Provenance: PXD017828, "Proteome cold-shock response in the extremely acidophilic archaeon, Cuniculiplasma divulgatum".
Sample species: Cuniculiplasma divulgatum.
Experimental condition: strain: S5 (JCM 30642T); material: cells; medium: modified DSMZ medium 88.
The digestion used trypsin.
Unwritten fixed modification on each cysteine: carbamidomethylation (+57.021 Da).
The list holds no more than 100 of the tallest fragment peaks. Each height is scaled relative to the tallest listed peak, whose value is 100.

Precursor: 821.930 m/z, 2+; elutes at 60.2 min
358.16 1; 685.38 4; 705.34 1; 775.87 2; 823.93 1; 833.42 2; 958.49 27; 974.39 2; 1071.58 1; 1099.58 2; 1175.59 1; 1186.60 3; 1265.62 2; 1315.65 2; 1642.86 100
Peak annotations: 705.34 = y7+, 958.49 = y10+, 1071.58 = y11+, 1186.60 = y12+, 1315.65 = y13+, 685.38 = b6+, 1642.86 = precursor+, 358.16 = int IED
Match: LTIEDIPGVGEATAEK, 0.90
Modified residues: none; Monoisotopic mass: 1641.8461 Da; Protein: DNA repair and recombination protein RadA (radA, A0A1N5SRZ5); Protein positions: 20-35; Measured neutral mass: 1641.845 Da